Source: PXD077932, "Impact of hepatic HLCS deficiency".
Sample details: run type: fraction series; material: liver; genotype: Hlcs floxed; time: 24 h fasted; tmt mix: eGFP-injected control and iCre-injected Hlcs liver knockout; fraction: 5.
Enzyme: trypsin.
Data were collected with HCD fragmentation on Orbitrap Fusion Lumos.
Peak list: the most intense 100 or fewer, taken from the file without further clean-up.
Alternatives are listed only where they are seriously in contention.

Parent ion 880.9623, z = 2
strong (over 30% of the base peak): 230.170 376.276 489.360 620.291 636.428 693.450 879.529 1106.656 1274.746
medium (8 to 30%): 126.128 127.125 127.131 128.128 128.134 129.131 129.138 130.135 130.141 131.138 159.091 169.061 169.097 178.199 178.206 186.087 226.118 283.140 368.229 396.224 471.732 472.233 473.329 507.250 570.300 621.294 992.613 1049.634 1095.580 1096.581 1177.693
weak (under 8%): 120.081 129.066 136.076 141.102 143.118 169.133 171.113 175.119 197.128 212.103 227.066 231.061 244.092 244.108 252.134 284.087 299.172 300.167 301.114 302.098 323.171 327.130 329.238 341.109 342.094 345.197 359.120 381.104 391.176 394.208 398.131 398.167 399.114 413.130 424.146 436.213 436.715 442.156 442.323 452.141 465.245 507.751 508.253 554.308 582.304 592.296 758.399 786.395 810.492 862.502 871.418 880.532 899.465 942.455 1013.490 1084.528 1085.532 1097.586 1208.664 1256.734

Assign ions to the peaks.
120.081 imm. F; 126.128 tag reporter; 127.125 tag reporter; 127.131 tag reporter; 128.128 tag reporter; 128.134 tag reporter; 129.066 internal AG; 129.131 tag reporter; 129.138 tag reporter; 130.135 tag reporter; 130.141 tag reporter; 131.138 tag reporter; 141.102 internal AP-CO; 143.118 internal GI-CO; 159.091 imm. W; 169.061 b_2-NH3; 169.097 internal AP; 171.113 internal GI; 186.087 b_2; 226.118 internal PAG; 230.170 whole tag; 231.061 internal DD; 244.092 internal QD; 244.108 internal WG; 283.140 internal PAGG; 284.087 b_3-NH3; 299.172 internal AGGI; 301.114 b_3; 302.098 internal DDA; 359.120 internal QDD; 376.276 y_1; 391.176 internal WGF; 396.224 internal PAGGI; 398.131 b_4-H2O; 399.114 b_4-NH3; 489.360 y_2; 582.304 internal PAGGIW; 636.428 y_3; 693.450 y_4; 862.502 y_5-NH3; 992.613 y_6; 1049.634 y_7; 1106.656 y_8; 1177.693 y_9; 1274.746 y_10

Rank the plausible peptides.
GQDDAPAGGIWGFIK[TMT6plex] (99%)

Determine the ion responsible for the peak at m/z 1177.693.
That's y_9 at m/z 1177.693, in other words the last 9 residues (AGGIWGFIK), charge 1+.

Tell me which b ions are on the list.
b2 and b3.